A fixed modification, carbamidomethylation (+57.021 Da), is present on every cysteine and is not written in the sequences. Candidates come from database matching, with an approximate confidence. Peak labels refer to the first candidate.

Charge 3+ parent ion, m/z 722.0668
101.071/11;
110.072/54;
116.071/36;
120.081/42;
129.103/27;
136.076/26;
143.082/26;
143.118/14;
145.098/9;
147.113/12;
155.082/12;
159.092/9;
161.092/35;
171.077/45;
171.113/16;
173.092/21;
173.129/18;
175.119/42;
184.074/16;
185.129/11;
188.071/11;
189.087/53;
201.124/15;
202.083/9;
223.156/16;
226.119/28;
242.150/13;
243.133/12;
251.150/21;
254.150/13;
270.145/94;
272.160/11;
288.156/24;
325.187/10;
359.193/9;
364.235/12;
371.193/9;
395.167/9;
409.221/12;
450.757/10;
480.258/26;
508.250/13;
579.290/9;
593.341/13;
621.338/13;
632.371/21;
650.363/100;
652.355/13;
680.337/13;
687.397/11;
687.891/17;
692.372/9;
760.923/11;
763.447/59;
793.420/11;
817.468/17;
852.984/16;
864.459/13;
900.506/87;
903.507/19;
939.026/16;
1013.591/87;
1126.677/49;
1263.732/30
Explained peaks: 175.119: y1 +R | 409.221: y3 +AY | 480.258: y4 +A | 593.341: y5 +L | 650.363: y6 +G | 763.447: y7 +I | 900.506: y8 +H | 450.757: y8²⁺ | 1013.591: y9 +L | 1126.677: y10 +L | 1263.732: y11 +H | 632.371: y11²⁺ | 760.923: y13²⁺ +EQ | 817.468: y14²⁺ +L | 852.984: y15²⁺ +A | 903.507: y16²⁺ +T | 939.026: y17²⁺ +A | 189.087: b2 +ST | 288.156: b3 +V | 359.193: b4 +A | 687.891: y12-NH3²⁺ | 171.077: b2-H2O | 270.145: b3-H2O | 692.372: b13-H2O²⁺ | 161.092: a2 | 143.082: internal AA | 143.118: internal VA-CO | 145.098: internal AT-CO | 155.082: internal AT-H2O | 171.113: internal VA | 173.092: internal AT | 173.129: internal TV-CO | 185.129: internal AL | 201.124: internal TV | 223.156: internal HL-CO | 242.150: internal GLA | 243.133: internal LE | 251.150: internal HL | 254.150: internal TVA-H2O | 272.160: internal TVA | 364.235: internal HLL | 371.193: internal LEQ | 395.167: internal EQH | 508.250: internal LEQH | 101.071: immonium Q | 110.072: immonium H | 136.076: immonium Y
Candidates:
  STVATALEQHLLHIGLAAYR (confident, 99%)
Mods: none; Theoretical neutral mass: 2163.1800 Da; Mass error: -0.7 ppm; Explained intensity: 82%; Cleavages seen: 16 of 19; Neutral mass: 2163.179 Da; Residues whose order the peaks leave open: S1-T2, E8-Q9, A18-Y19

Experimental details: This sample is of Neurospora crassa origin. Sample details: strain: FGSC 2489; genotype: wild type; medium: Vogel's salts, pre-grown on 2% sucrose; treatment: D-galacturonic acid + L-rhamnose; dose: 1 mM each; time: 2 minute. The digesting enzyme was trypsin. Data acquired on Q Exactive.